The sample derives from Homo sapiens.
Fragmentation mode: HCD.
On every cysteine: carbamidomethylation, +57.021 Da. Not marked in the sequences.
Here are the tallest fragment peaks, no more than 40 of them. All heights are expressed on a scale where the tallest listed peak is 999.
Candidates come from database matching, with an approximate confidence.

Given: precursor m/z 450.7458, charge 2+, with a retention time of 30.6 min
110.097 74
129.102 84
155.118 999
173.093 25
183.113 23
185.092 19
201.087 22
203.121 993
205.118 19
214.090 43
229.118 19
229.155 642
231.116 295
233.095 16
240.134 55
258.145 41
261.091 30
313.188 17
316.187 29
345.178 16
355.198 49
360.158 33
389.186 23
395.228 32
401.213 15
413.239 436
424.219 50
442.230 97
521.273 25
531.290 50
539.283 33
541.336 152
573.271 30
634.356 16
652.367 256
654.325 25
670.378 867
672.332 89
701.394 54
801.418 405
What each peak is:
- 229.155: y2+
- 316.187: y3+
- 413.239: y4+
- 541.336: y5+
- 670.378: y6+
- 801.418: y7+
- 401.213: y7++
- 231.116: b2+
- 360.158: b3+
- 672.332: b6+
- 395.228: y4-H2O+
- 652.367: y6-H2O+
- 654.325: b6-H2O+
- 203.121: a2+
- 442.230: prec-NH3++
- 185.092: int PS
- 233.095: int ME-CO
- 240.134: int EK-H2O
- 258.145: int EK
- 261.091: int ME
- 313.188: int KPS
- 355.198: int EKP
- 389.186: int MEK
Best match: VMEKPSPL - almost certain
Elemental formula: C40H69N9O12S | Monoisotopic mass: 899.4786 Da | Mass error: -1.8 ppm | Bonds covered: 6 of 7 | Measured neutral mass: 899.477 Da